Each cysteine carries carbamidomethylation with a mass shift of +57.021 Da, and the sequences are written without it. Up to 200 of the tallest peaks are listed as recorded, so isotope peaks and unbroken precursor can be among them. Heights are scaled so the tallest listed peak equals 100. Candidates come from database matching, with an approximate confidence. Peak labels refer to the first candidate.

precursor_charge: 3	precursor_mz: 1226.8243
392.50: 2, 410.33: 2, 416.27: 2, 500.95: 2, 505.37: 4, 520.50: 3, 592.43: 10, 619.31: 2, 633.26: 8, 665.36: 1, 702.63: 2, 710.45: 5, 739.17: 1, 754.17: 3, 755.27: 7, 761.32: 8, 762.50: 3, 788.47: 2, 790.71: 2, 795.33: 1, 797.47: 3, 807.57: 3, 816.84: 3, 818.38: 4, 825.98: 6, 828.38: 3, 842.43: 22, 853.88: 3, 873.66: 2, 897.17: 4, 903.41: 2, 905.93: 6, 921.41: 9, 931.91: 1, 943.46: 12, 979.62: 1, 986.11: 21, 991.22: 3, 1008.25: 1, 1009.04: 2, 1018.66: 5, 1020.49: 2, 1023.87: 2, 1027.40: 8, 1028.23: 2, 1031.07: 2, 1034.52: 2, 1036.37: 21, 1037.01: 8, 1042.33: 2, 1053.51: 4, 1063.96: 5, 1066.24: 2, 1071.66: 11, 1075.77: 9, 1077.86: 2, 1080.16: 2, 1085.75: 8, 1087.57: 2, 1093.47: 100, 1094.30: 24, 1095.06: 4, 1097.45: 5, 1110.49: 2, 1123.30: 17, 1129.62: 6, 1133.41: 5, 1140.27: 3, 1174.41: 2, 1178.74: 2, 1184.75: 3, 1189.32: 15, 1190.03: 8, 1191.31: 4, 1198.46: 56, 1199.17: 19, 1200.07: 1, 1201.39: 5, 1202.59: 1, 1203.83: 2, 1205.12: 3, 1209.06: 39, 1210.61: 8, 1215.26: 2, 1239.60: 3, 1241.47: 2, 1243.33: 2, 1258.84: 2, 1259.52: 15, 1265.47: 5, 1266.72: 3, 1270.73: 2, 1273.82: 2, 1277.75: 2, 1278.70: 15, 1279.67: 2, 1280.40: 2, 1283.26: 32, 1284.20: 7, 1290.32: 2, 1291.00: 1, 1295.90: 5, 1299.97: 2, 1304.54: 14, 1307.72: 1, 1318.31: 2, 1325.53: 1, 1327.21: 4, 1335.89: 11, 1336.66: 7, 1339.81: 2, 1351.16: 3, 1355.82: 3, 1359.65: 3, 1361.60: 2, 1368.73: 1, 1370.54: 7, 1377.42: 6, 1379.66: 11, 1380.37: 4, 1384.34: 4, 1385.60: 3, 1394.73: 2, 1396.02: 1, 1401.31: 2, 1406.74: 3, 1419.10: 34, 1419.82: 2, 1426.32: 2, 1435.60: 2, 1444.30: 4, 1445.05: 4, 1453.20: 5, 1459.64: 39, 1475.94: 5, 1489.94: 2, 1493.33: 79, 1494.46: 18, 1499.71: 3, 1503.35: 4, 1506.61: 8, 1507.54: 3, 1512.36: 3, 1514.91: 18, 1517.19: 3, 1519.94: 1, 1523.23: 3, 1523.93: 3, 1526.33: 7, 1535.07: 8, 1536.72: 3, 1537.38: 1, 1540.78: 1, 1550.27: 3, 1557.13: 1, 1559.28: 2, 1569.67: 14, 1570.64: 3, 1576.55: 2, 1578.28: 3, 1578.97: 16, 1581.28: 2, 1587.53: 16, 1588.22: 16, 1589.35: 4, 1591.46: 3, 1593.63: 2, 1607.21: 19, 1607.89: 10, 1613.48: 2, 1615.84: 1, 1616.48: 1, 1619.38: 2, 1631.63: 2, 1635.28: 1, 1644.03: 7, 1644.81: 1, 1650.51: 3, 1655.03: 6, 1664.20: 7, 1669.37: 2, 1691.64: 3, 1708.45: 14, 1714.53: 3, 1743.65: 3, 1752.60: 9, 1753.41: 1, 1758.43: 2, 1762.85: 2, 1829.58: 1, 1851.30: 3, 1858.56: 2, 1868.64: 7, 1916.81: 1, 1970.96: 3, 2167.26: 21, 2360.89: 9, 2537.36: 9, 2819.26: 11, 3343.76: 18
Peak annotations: 633.26 is b_6; 755.27 is y_6; 761.32 is b_7; 762.50 is b_7 13C; 842.43 is y_7; 905.93 is y_16 2+; 921.41 is b_8; 943.46 is y_8; 986.11 is y_17 2+; 991.22 is b_9-NH3; 1036.37 is y_18 2+; 1093.47 is y_19 2+; 1123.30 is b_10; 1189.32 is y_21-H2O 2+; 1198.46 is y_21 2+; 1201.39 is b_21-H2O 2+; 1259.52 is y_11; 1278.70 is y_22 2+; 1283.26 is b_11; 1284.20 is b_11 13C; 1304.54 is b_23 2+; 1335.89 is y_23 2+; 1379.66 is y_24 2+; 1380.37 is b_12; 1419.10 is b_25 2+ or y_12; 1459.64 is y_25 2+; 1493.33 is b_13; 1494.46 is b_13 13C; 1506.61 is y_13; 1507.54 is y_13 13C; 1514.91 is y_26-NH3 2+ or y_26-H2O 2+; 1587.53 is y_28 2+ or b_28 2+; 1607.21 is b_29-H2O 2+ or b_14; 1644.03 is y_29 2+; 1650.51 is y_15; 1708.45 is b_15 or y_30 2+; 1752.60 is b_31 2+; 1868.64 is b_16
Assignment: VYEIGAQCSDCPINTCCGSSCGMQTSYSGLCR
Certainty: high, 99%
Elemental formula: C144H228N44O55S7
Mass error: +1.9 ppm
Cleavages seen: 20 of 31
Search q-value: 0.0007
Neutral mass: 3677.451 Da
Order not fixed by the main ion series: V1-E3, I4-A6, G18-S19, S20-C21, G22-M23, Y27-C31

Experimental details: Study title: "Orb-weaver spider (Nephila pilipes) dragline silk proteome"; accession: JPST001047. Sample origin: Nephila pilipes. Experimental condition: material: dragline silk. Protein digestion was performed with trypsin. Acquired on LTQ Orbitrap. The fragment scans are low resolution (about ±0.5 m/z).